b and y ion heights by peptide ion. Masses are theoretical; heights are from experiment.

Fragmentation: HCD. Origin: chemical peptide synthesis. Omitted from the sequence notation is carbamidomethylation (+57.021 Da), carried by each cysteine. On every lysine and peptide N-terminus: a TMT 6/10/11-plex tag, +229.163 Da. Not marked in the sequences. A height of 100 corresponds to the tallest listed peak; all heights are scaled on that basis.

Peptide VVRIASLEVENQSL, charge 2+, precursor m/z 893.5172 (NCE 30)
132.102 , 35 y1
219.134 , 32 y2
329.239 , 43 b1
347.193 , 19 y3
428.307 , 16 b2
461.235 , 11 y4
484.826 , 14 b7^2+
549.348 , 100 b8^2+
584.408 , 22 b3
590.278 , 5 y5
598.882 , 51 b9^2+
663.403 , 89 b10^2+
697.492 , 11 b4
720.425 , 73 b11^2+
768.529 , 24 b5
784.454 , 43 b12^2+
827.970 , 19 b13^2+
855.561 , 14 b6
968.645 , 16 b7
1097.688 , 68 b8
1196.756 , 30 b9
1325.799 , 30 b10
1439.842 , 19 b11

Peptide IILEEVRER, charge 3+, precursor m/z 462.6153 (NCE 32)
175.119 , 20 y1
230.635 , 1 y3^2+
280.169 , 100 y4^2+
304.162 , 6 y2
343.254 , 18 b1
344.690 , 29 y5^2+
409.212 , 2 y6^2+
456.338 , 40 b2
460.263 , 2 y3
465.754 , 4 y7^2+
522.296 , 16 y8^2+
541.842 , 8 b7^2+
559.331 , 2 y4
569.422 , 23 b3
606.363 , 13 b8^2+
688.374 , 2 y5
698.465 , 27 b4
817.416 , 2 y6
827.508 , 27 b5
926.576 , 1 b6
930.500 , 2 y7
1043.584 , 1 y8

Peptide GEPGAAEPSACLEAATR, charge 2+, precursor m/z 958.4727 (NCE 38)
175.119 , 23 y1
276.167 , 4 y2
287.192 , 28 b1
347.204 , 5 y3
416.234 , 100 b2
418.241 , 34 y4
513.287 , 6 b3
538.264 , 1 y10^2+
547.283 , 5 y5
570.308 , 13 b4
641.346 , 25 b5
660.367 , 6 y6
712.383 , 25 b6
750.859 , 2 y15^2+
820.398 , 5 y7
841.425 , 58 b7
891.435 , 5 y8
938.478 , 1 b8
978.467 , 4 y9
1025.510 , 4 b9
1075.520 , 68 y10
1096.547 , 7 b10
1204.563 , 9 y11
1256.578 , 5 b11
1275.600 , 12 y12
1346.637 , 4 y13
1369.662 , 2 b12
1403.658 , 6 y14
1498.704 , 3 b13
1500.711 , 49 y15
1569.742 , 1 b14
1629.754 , 2 y16
1741.826 , 3 b16

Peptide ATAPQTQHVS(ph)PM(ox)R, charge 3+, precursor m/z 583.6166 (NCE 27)
175.119 , 30 y1
411.670 , 43 y6^2+
419.207 , 94 y3
473.292 , 58 b3
475.699 , 7 y7^2+
526.223 , 13 y8^2+
532.788 , 100 b8^2+
582.322 , 66 b9^2+
586.206 , 32 y4
665.821 , 22 b10^2+
685.274 , 21 y5
698.403 , 25 b5
787.865 , 22 b12^2+
799.451 , 10 b6
822.333 , 18 y6
927.510 , 28 b7

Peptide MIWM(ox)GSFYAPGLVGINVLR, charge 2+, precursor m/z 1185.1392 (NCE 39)
175.119 , 23 y1
288.203 , 4 y2
361.211 , 100 b1
387.271 , 2 y3
474.295 , 78 b2
501.314 , 6 y4
660.374 , 33 b3
671.420 , 11 y6
770.488 , 5 y7
807.409 , 5 b4
940.594 , 4 y9
951.463 , 4 b6
1037.647 , 38 y10
1108.684 , 15 y11
1261.595 , 3 b8
1271.747 , 11 y12
1332.632 , 4 b9
1418.815 , 6 y13
1505.848 , 4 y14
1562.869 , 13 y15

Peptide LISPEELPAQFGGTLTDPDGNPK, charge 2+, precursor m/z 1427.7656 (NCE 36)
343.254 , 23 b1
376.276 , 6 y1
456.338 , 31 b2
473.328 , 55 y2
543.370 , 31 b3
587.371 , 7 y3
644.393 , 64 y4
759.420 , 11 y5
769.466 , 12 b5
856.473 , 100 y6
898.508 , 60 b6
971.500 , 5 y7
1011.592 , 49 b7
1072.547 , 7 y8
1108.645 , 4 b8
1179.682 , 8 b9
1185.631 , 4 y9
1307.741 , 6 b10
1400.722 , 4 y12
1547.790 , 4 y13
1843.939 , 3 y16
1999.059 , 3 b17

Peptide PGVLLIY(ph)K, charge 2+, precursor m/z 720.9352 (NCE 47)
376.276 , 75 y1
384.244 , 91 b2
483.313 , 100 b3
596.397 , 80 b4
619.305 , 26 y2
709.481 , 43 b5
732.389 , 15 y3
822.565 , 9 b6
845.474 , 13 y4
958.558 , 4 y5

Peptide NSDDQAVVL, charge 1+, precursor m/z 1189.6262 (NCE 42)
344.213 , 28 b1
431.245 , 11 b2
546.272 , 36 b3
661.299 , 100 b4
789.358 , 50 b5
860.395 , 17 b6
959.463 , 2 b7